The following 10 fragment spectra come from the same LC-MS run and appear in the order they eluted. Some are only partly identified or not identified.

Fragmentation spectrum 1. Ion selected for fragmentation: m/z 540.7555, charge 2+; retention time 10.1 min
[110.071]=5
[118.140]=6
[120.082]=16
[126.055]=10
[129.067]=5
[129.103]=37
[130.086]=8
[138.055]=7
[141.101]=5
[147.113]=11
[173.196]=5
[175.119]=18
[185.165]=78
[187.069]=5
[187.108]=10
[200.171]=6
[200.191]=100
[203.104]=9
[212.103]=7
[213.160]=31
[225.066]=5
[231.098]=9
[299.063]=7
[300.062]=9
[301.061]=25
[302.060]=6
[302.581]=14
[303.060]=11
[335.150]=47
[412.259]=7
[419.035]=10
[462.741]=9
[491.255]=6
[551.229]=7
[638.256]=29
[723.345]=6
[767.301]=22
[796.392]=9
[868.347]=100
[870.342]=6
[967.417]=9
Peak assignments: y1 175.119, y2 335.150, y4 551.229, y5 638.256, y6 767.301, y7 868.347, y8 967.417, b2 213.160, a2 185.165, int TE-CO 203.104, int TE 231.098
Best hit: IVTESTDC(cam)R - 0.98
Explained intensity: 49% | Organism: Tenebrio molitor | Precursor neutral mass: 1079.496 Da

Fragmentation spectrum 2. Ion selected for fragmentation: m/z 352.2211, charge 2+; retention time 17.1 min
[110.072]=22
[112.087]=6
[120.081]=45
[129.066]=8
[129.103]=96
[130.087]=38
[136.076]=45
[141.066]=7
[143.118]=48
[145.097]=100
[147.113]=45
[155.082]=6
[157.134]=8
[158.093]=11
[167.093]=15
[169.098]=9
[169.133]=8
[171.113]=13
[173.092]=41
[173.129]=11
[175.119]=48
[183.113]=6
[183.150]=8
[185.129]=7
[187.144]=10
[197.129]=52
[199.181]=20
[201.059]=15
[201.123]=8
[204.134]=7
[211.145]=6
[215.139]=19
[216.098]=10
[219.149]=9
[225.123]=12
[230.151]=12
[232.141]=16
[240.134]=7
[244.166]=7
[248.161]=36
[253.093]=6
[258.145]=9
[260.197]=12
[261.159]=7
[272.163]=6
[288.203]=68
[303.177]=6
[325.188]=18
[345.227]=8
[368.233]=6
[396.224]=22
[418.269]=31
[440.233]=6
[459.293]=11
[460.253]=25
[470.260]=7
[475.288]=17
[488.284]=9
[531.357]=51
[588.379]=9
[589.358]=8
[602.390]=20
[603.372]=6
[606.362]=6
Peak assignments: y1 147.113, y2 248.161, y4 418.269, y5 531.357, y6 602.390, b2 173.092, y1-H2O 129.103, y1-NH3 130.087, y2-H2O 230.151, y4-NH3++ 201.123, b2-H2O 155.082, b4-H2O 325.188, a2 145.097, int GLT 272.163
Best hit: TALGLTK - 0.85 / something unlisted - 0.15
Explained intensity: 40% | Organism: Tenebrio molitor | Precursor neutral mass: 702.428 Da

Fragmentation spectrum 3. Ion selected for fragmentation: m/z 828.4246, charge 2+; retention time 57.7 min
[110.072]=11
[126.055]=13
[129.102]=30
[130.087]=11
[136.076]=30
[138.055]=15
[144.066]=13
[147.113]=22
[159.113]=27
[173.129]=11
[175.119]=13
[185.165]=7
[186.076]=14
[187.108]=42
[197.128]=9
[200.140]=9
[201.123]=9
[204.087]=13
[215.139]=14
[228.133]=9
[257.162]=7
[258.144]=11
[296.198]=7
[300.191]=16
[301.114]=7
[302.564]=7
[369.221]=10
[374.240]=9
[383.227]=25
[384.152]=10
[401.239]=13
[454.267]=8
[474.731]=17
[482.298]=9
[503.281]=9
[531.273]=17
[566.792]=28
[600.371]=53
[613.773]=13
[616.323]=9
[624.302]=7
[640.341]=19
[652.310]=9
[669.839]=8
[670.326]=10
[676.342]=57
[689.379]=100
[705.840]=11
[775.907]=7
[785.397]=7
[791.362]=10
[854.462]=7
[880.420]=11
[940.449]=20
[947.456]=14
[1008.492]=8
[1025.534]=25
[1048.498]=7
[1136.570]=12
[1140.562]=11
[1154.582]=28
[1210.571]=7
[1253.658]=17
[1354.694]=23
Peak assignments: no ion series assigned
Best hit: unidentified
Precursor neutral mass: 1654.835 Da
Several fragments fit a peptide of similar m/z: SVITVEGNTLHEVQK/2 at m/z 827.44, with y1 147.113, b2 187.108, b3 300.191, y3 374.240, b4 401.239, y4 503.281, y5 640.341, y9 1025.534, y10 1154.582, y12 1354.694

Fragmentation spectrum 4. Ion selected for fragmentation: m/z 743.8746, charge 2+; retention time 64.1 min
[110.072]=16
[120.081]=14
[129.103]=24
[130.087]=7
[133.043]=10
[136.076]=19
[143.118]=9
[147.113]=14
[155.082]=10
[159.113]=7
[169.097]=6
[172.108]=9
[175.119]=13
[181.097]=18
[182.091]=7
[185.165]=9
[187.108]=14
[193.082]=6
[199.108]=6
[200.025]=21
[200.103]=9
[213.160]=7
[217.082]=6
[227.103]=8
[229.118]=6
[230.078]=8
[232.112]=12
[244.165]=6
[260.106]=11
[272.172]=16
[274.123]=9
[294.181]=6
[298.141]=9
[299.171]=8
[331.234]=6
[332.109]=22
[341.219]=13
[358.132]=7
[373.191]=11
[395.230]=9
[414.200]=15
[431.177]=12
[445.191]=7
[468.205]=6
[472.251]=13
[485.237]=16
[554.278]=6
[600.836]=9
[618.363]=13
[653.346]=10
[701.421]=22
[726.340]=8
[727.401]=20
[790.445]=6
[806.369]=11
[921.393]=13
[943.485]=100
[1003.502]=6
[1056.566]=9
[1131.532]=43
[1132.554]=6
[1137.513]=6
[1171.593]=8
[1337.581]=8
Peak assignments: y1 175.119, y8 943.485, y8++ 472.251, y9 1056.566, y10 1171.593, b2 187.108, b4 431.177, b2-H2O 169.097, b3-H2O 298.141, a2 159.113, int SED 332.109, int SEDL 445.191
Best hit: VSEDLPENSEVLR - 0.90
Explained intensity: 27% | Precursor neutral mass: 1485.735 Da

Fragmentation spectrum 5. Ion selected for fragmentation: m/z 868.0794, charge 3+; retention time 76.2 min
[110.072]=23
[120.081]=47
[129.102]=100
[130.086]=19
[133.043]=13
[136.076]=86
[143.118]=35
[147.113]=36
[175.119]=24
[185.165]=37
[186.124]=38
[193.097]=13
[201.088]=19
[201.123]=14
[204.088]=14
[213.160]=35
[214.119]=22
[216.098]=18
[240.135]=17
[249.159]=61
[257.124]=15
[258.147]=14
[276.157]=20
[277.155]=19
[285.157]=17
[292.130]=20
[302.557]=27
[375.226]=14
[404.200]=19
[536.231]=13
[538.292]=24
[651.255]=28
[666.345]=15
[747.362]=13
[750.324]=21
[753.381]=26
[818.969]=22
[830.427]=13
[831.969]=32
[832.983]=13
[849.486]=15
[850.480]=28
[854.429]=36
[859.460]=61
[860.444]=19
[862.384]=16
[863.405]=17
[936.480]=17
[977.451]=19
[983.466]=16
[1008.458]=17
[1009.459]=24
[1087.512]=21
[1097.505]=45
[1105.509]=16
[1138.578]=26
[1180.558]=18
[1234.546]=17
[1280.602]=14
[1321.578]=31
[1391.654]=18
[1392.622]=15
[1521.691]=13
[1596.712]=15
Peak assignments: no ion series assigned
Best hit: not identified
Precursor neutral mass: 2601.216 Da

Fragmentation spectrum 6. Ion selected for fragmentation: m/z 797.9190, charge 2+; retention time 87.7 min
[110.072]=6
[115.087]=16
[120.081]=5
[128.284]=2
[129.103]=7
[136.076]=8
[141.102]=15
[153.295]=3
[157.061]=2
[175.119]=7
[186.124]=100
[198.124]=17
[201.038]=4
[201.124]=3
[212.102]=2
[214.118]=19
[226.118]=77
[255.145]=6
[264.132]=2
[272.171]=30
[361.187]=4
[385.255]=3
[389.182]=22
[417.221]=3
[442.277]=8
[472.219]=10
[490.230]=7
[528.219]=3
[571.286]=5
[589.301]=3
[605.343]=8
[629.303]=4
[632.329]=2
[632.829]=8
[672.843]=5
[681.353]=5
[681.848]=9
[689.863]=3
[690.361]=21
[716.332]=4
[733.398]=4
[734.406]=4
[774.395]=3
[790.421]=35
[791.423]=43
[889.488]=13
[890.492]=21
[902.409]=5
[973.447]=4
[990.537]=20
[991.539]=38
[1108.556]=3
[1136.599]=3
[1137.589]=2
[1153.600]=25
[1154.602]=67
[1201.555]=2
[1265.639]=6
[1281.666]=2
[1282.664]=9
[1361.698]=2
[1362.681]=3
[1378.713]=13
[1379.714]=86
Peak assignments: no ion series assigned
Best hit: unassigned
Precursor neutral mass: 1593.823 Da

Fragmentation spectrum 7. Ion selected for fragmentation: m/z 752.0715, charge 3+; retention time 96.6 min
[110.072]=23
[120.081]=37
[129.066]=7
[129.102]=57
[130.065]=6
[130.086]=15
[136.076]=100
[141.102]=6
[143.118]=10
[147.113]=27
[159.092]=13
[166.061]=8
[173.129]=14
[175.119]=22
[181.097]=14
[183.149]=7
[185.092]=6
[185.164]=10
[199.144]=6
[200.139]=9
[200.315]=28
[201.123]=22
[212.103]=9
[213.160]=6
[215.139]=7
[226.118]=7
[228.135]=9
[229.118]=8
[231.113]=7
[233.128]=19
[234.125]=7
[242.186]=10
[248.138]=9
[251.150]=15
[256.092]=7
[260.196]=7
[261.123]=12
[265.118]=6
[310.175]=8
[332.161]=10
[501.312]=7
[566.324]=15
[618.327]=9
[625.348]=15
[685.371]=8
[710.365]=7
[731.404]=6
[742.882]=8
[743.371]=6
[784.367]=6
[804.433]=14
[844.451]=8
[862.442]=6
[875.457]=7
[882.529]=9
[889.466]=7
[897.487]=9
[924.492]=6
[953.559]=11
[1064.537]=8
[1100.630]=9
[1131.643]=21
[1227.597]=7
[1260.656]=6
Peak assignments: y1 147.113, y2 310.175, y10 1131.643, y10++ 566.324, y16++ 897.487, y18+++ 685.371, b2 201.123, y1-H2O 129.102, y1-NH3 130.086, a2 173.129, int PYA 332.161, immonium Y 136.076
Best hit: LSPYATYVVEPPKVEGTIYK - 0.90
Explained intensity: 37% | Organism: Tenebrio molitor | Precursor neutral mass: 2253.193 Da

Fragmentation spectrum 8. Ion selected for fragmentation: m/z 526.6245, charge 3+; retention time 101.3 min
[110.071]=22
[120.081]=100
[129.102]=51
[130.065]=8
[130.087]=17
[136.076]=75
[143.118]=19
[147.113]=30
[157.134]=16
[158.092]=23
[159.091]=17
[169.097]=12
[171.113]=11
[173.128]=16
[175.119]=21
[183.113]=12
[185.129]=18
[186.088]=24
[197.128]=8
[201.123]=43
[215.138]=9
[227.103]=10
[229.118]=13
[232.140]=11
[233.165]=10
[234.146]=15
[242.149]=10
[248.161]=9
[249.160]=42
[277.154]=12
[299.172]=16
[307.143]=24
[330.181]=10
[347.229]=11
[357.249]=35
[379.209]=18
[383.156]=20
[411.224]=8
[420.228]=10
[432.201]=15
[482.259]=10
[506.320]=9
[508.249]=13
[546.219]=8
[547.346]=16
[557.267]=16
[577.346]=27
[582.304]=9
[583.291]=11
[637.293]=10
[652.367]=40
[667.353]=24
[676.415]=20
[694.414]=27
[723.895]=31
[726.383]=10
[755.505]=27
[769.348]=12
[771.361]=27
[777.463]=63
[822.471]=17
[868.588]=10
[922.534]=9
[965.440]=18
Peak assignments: y1 147.113, y2 234.146, y3 347.229, y5 547.346, y6 694.414, b5 557.267, b7 771.361, y1-H2O 129.102, y1-NH3 130.087, b2-H2O++ 120.081
Best hit: KQENGVDIFSLLSK - 0.98
Explained intensity: 24% | Organism: Tenebrio molitor | Precursor neutral mass: 1576.852 Da

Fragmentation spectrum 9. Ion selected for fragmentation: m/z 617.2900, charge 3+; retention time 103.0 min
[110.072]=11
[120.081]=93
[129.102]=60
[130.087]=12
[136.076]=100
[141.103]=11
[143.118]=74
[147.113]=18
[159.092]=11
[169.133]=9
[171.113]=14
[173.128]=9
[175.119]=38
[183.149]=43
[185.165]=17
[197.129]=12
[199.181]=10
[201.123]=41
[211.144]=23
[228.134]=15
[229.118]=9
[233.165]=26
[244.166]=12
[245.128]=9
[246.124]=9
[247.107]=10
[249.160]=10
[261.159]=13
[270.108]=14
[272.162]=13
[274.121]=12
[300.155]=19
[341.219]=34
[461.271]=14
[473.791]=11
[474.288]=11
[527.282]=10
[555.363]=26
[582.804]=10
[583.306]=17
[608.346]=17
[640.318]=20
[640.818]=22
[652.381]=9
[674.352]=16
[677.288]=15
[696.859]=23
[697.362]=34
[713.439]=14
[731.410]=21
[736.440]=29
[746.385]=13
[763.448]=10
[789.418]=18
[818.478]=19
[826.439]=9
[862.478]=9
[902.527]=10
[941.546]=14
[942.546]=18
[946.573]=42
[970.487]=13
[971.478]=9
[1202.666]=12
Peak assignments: no ion series assigned
Best hit: unidentified
Precursor neutral mass: 1848.848 Da

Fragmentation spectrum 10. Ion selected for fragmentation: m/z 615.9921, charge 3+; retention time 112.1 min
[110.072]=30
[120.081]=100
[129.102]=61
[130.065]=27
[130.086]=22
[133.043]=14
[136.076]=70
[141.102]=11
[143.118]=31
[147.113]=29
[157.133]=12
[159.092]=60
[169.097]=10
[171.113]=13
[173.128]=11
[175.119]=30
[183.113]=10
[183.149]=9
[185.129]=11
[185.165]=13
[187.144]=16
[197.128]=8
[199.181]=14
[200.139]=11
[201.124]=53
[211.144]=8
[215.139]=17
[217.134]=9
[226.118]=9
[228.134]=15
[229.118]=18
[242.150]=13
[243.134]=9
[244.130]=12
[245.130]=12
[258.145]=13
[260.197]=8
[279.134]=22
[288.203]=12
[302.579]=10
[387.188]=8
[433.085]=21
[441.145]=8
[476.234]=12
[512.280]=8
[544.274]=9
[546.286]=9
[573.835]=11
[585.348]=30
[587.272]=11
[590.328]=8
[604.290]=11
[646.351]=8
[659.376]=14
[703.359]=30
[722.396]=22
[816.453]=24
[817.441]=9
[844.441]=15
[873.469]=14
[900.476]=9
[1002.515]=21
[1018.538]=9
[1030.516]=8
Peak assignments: y1 147.113, y4 476.234, y5 604.290, y6 703.359, y7 816.453, y8 1002.515, b8 844.441, b9 1030.516, y1-H2O 129.102, y1-NH3 130.086, y2-H2O 258.145, y3-H2O 387.188, y5-NH3 587.272, immonium W 159.092
Best hit: TSIKDVEAWLVQAEEK - 0.90
Explained intensity: 27% | Organism: Tenebrio molitor | Precursor neutral mass: 1844.954 Da

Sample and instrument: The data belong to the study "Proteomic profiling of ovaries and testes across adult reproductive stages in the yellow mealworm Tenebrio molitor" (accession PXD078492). Derived from Tenebrio molitor. Recorded for this sample: material: ovary; time: 1 days post-eclosion. Protein cleavage by trypsin. Setup: Q Exactive HF, HCD.